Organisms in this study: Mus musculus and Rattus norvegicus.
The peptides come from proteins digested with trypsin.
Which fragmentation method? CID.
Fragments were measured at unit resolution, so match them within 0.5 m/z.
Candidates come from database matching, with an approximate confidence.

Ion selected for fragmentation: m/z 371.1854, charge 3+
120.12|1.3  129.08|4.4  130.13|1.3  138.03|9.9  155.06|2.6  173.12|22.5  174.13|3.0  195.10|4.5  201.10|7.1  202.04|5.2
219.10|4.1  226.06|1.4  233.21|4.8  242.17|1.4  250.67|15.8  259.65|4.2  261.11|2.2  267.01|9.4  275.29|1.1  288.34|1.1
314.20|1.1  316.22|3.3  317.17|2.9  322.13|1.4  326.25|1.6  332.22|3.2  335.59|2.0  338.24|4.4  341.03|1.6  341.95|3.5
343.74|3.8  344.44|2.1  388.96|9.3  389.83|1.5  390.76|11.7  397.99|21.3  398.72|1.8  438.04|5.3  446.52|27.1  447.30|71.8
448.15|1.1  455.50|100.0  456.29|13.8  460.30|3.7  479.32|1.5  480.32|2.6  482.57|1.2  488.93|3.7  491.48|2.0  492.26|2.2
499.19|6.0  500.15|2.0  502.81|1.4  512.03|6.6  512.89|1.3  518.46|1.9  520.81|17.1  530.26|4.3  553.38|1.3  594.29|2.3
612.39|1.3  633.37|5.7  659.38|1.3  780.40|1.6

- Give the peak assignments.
  y2(2+): 138.03
y4(2+): 259.65
y5: 633.37
y6(2+): 390.76
y7(2+): 447.30
y8(2+): 520.81
b2: 219.10
b3: 332.22
b5: 594.29
y4-18(2+): 250.67
b2-18: 201.10

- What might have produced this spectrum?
  - AM[+15.9949]LFDENKK, confident, 99%

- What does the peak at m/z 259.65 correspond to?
  The ion y4(2+) accounts for m/z 259.65: the last 4 residues (ENKK), charge 2+.

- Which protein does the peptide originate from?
  Serine/threonine-protein kinase MRCK beta (Cdc42bpb, Q7TT50, Mus musculus), residues 767 to 775 (shared; other genes: 1).

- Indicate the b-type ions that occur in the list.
  b2, b3 and b5.